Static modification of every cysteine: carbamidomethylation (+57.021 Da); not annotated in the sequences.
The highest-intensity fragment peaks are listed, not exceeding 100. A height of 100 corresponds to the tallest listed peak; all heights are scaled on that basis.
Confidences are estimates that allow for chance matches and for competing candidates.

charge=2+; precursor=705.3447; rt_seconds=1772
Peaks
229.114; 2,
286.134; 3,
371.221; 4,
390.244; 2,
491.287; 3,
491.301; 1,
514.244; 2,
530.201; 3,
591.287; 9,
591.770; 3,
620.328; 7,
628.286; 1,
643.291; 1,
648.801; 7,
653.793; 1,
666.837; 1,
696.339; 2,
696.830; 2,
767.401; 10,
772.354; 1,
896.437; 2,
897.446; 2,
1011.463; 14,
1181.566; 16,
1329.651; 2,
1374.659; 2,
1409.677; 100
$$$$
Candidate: IDGLDEFETSKR
How sure: tentative, 50%
Other possibilities: LDGLDEFETSKR - tentative, 50%
Mass alone cannot separate the I and L versions.
Measured neutral mass: 1408.675 Da
Identified fragments under the best match:
1409.677 → p
1181.566 → y10
1011.463 → y8
767.401 → y6
591.287 → y10²⁺
648.801 → y11²⁺
620.328 → y5
491.287 → y4
286.134 → b3
696.339 → p-H2O²⁺
897.446 → y7 iso1
514.244 → b5
696.830 → p-NH3²⁺
896.437 → y7
390.244 → y3
229.114 → b2
643.291 → b6

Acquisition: The digest was prepared with trypsin.